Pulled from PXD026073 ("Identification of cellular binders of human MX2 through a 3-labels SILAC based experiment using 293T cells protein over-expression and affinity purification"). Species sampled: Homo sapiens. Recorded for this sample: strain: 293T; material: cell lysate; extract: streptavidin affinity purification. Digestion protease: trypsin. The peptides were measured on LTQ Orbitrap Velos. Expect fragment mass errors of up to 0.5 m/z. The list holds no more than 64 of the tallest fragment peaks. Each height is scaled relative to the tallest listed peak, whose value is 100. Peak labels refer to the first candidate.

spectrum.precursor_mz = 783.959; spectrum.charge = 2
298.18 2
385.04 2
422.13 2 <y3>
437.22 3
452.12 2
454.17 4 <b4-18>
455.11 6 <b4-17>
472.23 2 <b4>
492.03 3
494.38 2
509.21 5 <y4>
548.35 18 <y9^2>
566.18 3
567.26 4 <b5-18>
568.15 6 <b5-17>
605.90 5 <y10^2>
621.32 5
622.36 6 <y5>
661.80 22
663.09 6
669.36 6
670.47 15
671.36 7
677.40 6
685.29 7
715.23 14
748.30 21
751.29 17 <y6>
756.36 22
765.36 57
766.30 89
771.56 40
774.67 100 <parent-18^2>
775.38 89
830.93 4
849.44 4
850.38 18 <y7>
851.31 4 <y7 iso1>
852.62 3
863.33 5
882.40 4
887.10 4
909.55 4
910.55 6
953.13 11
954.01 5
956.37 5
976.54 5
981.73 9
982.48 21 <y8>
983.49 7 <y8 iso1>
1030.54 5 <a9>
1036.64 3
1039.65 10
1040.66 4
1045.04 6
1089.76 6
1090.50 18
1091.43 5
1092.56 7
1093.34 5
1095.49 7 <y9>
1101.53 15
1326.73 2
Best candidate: QLDDLK[Label:2H(4)]VELSQLR[Label:13C(6)] (confidence 99%)
Modifications: a SILAC label on K6 and a heavy SILAC label on R13
Molecular formula: C61[13C]6H113[2H]4N19O23
Explained intensity: 29%
Source protein: Large ribosomal subunit protein uL29 (RPL35, P42766)
Observed mass: 1565.903 Da